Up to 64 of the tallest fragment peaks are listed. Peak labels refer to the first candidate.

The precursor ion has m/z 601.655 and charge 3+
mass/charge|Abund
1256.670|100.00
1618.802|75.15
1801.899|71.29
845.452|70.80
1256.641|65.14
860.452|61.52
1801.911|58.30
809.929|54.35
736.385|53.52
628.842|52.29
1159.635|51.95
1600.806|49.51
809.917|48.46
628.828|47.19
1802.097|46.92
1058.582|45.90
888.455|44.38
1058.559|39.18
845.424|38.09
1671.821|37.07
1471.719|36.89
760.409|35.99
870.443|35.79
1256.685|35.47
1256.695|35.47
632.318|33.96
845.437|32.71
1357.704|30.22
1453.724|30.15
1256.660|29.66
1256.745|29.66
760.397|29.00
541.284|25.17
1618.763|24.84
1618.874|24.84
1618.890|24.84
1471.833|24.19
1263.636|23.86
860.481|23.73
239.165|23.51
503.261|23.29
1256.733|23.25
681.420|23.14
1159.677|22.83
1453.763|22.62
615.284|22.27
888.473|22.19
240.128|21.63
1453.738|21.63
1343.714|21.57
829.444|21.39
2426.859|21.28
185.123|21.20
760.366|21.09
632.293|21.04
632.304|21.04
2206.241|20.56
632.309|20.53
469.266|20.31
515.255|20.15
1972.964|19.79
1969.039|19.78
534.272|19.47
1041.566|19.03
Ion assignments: 503.261 (y4), 632.304 (y5), 760.397 (y6), 888.455 (y7), 1058.559 (y9), 1159.635 (y10), 1256.660 (y11), 628.828 (y11++), 1357.704 (y12), 1471.719 (y13), 736.385 (y13++), 1618.802 (y14), 809.917 (y14++), 845.437 (y15++), 185.123 (b2), 615.284 (y5-NH3), 870.443 (y7-H2O), 1453.738 (y13-H2O), 1600.806 (y14-H2O), 1671.821 (y15-H2O), 515.255 (internal QKEE)
Best candidate: IAFNTPTAVQKEEARQ (high)
Monoisotopic mass: 1801.9323 Da | Cleavages seen: 11 of 15 | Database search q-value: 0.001 | Taxon: Homo sapiens | Observed mass: 1801.943 Da

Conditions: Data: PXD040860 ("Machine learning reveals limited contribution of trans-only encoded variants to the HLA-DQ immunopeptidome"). The sample originates from Homo sapiens. Conditions of this sample: run type: fraction series; strain: IHW09013; material: HLA-homozygous B lymphoblastoid cells; medium: RPMI with 15% fetal bovine serum and sodium pyruvate; extract: HLA-DQ-bound peptides (SPVL3 antibody affinity eluate); fraction: RP-HPLC fraction 19. No digest: the peptides were measured without adding a protease. Which instrument? TripleTOF 5600.